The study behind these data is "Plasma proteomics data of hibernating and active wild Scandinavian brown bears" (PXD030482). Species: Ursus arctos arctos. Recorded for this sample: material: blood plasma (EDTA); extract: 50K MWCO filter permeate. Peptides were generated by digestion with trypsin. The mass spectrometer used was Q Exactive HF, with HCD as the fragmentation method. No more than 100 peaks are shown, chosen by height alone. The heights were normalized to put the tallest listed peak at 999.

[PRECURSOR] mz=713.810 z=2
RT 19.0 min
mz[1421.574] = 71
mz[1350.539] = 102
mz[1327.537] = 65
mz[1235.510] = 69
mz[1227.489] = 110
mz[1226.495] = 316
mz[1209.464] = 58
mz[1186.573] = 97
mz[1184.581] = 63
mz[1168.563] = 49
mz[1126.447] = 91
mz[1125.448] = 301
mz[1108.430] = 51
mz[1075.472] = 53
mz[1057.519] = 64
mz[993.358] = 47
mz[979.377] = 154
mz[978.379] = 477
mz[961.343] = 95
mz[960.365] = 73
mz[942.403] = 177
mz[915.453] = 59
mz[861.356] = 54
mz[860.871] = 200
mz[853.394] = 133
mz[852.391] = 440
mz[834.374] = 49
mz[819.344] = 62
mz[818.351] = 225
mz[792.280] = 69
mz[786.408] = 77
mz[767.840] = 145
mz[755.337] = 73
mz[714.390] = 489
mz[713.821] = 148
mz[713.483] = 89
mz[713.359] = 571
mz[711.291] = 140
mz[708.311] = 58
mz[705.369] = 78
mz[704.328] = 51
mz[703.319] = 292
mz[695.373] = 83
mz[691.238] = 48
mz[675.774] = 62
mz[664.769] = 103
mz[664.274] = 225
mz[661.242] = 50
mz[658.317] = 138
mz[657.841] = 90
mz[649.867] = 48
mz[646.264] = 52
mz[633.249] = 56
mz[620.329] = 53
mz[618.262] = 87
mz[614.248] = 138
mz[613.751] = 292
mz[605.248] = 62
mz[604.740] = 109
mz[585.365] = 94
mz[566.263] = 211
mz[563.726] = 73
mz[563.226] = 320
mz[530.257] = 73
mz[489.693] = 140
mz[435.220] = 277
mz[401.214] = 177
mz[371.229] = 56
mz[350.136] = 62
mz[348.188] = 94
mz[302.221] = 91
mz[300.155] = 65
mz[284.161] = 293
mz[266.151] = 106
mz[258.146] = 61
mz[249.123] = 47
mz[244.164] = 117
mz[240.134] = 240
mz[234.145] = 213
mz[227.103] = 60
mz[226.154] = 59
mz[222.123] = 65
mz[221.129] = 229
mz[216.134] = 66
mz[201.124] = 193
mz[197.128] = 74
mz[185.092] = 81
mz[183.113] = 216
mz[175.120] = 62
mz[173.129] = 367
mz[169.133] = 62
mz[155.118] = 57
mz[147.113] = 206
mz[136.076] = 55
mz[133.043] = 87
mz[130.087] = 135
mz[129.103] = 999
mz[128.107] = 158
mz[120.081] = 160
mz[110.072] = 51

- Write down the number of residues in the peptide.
  Length: 12 residues.

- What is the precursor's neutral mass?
  1425.605 Da, i.e. (m/z − 1.00728) × 2.

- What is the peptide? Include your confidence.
  VTTFC[+57.0215]DHMSNSK (prob. 0.99)

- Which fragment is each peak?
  [(110.072, "imm(H)"), (120.081, "imm(F)"), (129.103, "y1-18"), (130.087, "y1-17"), (133.043, "imm(C(cam))"), (147.113, "y1"), (173.129, "a2"), (183.113, "b2-18"), (201.124, "b2"), (216.134, "y2-18"), (221.129, "int(TF-28)"), (234.145, "y2"), (249.123, "int(TF)"), (284.161, "b3-18"), (348.188, "y3"), (435.220, "y4"), (489.693, "y8^2+"), (563.226, "y9^2+"), (563.726, "y9^2+ 13C"), (566.263, "y5"), (604.740, "y10-18^2+"), (613.751, "y10^2+"), (614.248, "y10^2+ 13C"), (664.274, "y11^2+"), (703.319, "y6"), (704.328, "y6 13C"), (818.351, "y7"), (861.356, "b7"), (960.365, "y8-18"), (961.343, "y8-17"), (978.379, "y8"), (979.377, "y8 13C"), (1108.430, "y9-17"), (1125.448, "y9"), (1126.447, "y9 13C"), (1209.464, "y10-17"), (1226.495, "y10"), (1227.489, "y10 13C"), (1327.537, "y11")]

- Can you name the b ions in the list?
  b2 and b7.